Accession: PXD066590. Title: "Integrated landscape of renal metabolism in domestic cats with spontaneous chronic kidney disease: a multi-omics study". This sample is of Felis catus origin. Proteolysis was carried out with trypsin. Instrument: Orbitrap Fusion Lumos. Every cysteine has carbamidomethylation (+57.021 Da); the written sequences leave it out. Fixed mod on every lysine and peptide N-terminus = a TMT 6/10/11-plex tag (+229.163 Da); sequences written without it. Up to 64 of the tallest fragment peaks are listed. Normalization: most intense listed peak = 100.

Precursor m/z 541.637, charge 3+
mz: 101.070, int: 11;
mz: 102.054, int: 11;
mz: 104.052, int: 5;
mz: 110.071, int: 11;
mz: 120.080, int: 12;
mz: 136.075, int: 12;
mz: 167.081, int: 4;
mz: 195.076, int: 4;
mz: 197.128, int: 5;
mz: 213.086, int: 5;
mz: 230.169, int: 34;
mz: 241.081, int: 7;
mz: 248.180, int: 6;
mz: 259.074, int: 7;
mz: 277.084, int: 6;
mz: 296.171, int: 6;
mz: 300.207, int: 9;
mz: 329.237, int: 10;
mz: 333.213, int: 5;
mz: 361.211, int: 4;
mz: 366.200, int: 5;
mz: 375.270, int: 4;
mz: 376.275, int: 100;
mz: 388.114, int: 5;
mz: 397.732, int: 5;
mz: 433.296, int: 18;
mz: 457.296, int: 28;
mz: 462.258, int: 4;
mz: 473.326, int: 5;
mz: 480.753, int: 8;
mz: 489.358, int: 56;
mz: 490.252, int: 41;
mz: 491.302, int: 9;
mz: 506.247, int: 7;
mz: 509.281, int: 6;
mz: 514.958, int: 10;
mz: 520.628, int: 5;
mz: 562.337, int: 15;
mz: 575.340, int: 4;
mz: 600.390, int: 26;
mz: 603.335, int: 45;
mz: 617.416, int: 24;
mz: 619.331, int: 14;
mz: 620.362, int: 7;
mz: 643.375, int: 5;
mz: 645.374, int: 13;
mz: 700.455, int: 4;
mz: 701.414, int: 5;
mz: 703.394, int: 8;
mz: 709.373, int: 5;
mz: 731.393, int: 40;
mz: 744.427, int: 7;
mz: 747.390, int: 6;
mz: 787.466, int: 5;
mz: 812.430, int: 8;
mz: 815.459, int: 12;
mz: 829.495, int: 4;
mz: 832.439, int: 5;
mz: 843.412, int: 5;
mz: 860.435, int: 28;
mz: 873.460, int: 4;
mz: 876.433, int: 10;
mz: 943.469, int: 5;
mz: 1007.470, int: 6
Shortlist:
  VQPFNVM(+15.99)EGK: near certain
Explained intensity: 35%; Protein: Lysosome-associated membrane glycoprotein 2 (LAMP2, A0ABI7VVB5); Protein positions: 411-420; Species: Felis catus; Neutral mass: 1621.889 Da; Residues the ladder does not order: P3-F4
Assigned peaks: immonium Q 101.070 | immonium E 102.054 | immonium M 104.052 | immonium F 120.080 | whole tag 230.169 | b1 329.237 | y1 376.275 | y2 433.296 | b2 457.296 | y3 562.337 | y4-CH4SO 645.374 | b4 701.414 | y4 709.373 | a5 787.466 | b5 815.459
Likely interfering peptide: MELQEM(+15.99)QLK, charge 3, m/z 541.97; its peaks: y2 489.358 | b2 490.252 | b3 603.335 | y3 617.416 | b4 731.393 | b5 860.435 | b6 1007.470